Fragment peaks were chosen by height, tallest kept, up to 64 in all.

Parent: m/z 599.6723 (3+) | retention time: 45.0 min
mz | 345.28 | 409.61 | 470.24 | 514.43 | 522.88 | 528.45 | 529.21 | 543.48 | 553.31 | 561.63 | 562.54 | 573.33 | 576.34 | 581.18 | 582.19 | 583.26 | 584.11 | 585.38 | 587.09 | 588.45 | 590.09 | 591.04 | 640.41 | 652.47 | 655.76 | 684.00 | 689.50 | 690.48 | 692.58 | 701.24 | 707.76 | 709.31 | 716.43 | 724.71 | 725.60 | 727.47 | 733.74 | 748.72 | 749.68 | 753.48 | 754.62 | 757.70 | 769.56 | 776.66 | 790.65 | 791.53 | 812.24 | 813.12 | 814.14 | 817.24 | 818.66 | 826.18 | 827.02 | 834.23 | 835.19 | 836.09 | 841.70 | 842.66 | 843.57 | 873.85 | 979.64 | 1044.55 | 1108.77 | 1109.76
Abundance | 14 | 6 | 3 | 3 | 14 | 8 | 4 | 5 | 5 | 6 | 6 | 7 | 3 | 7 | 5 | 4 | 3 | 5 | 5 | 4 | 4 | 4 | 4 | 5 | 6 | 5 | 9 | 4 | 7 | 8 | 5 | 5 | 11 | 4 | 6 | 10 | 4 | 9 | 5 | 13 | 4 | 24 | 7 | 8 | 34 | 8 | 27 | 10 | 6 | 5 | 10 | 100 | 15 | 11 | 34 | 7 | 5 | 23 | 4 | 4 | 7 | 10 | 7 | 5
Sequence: [Acetyl]-AGLIRVTPEELRAMAK, probability 99%
Chemical formula: C78H137N23O23S
Precursor error: -1.5 ppm
Cleavages seen: 10 of 15
Protein: Protein YukE (yukE, C0SP85)
Residues: 2-17
Species: Bacillus subtilis
Measured neutral mass: 1795.995 Da
Assigned peaks:
- 826.18: b15 2+
- 790.65: b14 2+
- 757.70: y13 2+
- 842.66: y15 2+
- 345.28: y6 2+
- 522.88: y9 2+
- 753.48: b7
- 1044.55: y9
- 818.66: y7
- 689.50: y6
- 748.72: y13-H2O 2+
- 979.64: b9
- 1108.77: b10
- 573.33: y10 2+
- 652.47: b6
- 553.31: b5
- 1109.76: b10 13C
- 754.62: b7 13C
- 690.48: y6 13C
- 576.34: y5

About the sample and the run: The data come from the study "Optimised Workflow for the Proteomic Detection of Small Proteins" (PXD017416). Origin (species): Bacillus subtilis subsp. subtilis str. 168. Conditions of this sample: strain: 168 trp+; material: cells (intracellular proteins); extract: Lys-C digest; method: LTQ Orbitrap Elite, CID. Fragmentation method: CID. Fragment tolerance: 0.5 m/z.